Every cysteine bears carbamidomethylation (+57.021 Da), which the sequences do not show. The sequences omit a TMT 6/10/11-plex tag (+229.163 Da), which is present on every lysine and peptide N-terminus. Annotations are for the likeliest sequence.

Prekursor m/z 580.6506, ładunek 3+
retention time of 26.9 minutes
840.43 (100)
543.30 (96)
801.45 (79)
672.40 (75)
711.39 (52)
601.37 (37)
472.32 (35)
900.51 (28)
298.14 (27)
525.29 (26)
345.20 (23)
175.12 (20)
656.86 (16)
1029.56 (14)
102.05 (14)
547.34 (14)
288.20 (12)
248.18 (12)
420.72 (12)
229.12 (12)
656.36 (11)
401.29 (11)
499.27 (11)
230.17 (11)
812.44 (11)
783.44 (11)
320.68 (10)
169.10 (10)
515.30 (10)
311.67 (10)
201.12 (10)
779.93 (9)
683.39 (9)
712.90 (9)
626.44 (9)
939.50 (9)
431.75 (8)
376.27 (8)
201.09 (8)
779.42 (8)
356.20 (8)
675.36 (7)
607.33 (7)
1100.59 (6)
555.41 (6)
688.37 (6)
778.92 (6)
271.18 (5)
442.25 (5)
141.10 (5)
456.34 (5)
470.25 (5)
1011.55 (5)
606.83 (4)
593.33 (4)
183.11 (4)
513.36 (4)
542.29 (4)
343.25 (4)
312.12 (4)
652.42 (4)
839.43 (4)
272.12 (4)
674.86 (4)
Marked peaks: 175.12 y1; 288.20 y2; 401.29 y3; 472.32 y4; 601.37 y5; 672.40 y6; 801.45 y7; 900.51 y8; 1029.56 y9; 1100.59 y10; 345.20 b1; 442.25 b2; 543.30 b3; 711.39 b5; 840.43 b6; 939.50 b7; 271.18 y2-NH3; 783.44 y7-H2O; 1011.55 y9-H2O; 525.29 b3-H2O; 515.30 a3; 683.39 a5; 812.44 a6; 141.10 internal PA-CO; 169.10 internal PA; 201.09 internal AE; 201.12 internal EV-CO; 229.12 internal EV; 272.12 internal AEA; 298.14 internal PAE; 102.05 Imm-E; 230.17 intact tag
Match: DPTPAEVEAEALIR - very strong, 99%
Mods: only the fixed ones; Molecular formula: C73[13C]4H127N18[15N]O26; Precursor error: -0.3 ppm; Protein match: ER membrane protein complex subunit 1 (CTHT_0014680, G0S1S9); Position in protein: 1454-1467; Taxon: Chaetomium thermophilum; Neutral mass: 1738.930 Da

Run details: Sample source (organism): Thermochaetoides thermophila. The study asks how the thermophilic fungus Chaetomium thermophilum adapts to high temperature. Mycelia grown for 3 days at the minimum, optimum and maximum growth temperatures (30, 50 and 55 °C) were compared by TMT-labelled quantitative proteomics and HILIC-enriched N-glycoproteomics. Conditions of this sample: strain: CGMCC 3.17990; material: mycelium; medium: CCM medium; time: 3 days growth; temperature: 30, 50 and 55 °C mixed in one TMT set; fraction: 1. Proteolytic enzyme: trypsin. Fragmentation: HCD; instrument: Q Exactive Plus.